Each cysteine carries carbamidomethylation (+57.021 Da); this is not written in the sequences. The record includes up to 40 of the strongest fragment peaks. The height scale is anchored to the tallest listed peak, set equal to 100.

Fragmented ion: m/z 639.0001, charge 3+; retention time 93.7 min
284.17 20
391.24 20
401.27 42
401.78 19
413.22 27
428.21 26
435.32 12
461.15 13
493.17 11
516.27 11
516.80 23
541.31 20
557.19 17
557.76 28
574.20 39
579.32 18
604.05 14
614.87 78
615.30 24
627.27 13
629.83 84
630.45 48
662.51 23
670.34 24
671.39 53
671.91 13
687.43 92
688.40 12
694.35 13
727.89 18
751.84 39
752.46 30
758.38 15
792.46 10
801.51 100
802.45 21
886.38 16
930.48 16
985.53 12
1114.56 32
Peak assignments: 516.27 = y5, 801.51 = y8 +PST, 401.27 = y8++, 930.48 = y9 +E, 579.32 = y11++ +QV, 614.87 = y12++ +A, 671.39 = y13++ +I, 727.89 = y14++ +L, 461.15 = b5, 574.20 = b6 +L, 687.43 = b7 +I, 758.38 = b8 +A, 985.53 = b10 +QV, 493.17 = b10++, 1114.56 = b11 +E, 557.76 = b11++, 662.51 = y13-H2O++, 670.34 = b7-NH3, 886.38 = y17++ or b9, 688.40 = b7 isotope, 802.45 = y8 isotope
Best match: GSMNALIAQVEPSTVVNGK (fairly confident, 90%)
PTMs: none; Elemental formula: C81H139N23O28S; Theoretical neutral mass: 1913.9881 Da; Mass error: -5.0 ppm; Bonds covered: 7 of 18; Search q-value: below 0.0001; Observed mass: 1913.978 Da

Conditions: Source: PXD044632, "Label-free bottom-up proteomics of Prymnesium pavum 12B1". The sample was sourced from Prymnesium parvum. The sample: strain: 12B1; material: lyophilized cell pellet; extract: tryptic peptides (urea/SDS lysate). Protein digestion was performed with trypsin. Spectra were recorded on Orbitrap Fusion using CID fragmentation. Expect fragment mass errors of up to 0.5 m/z.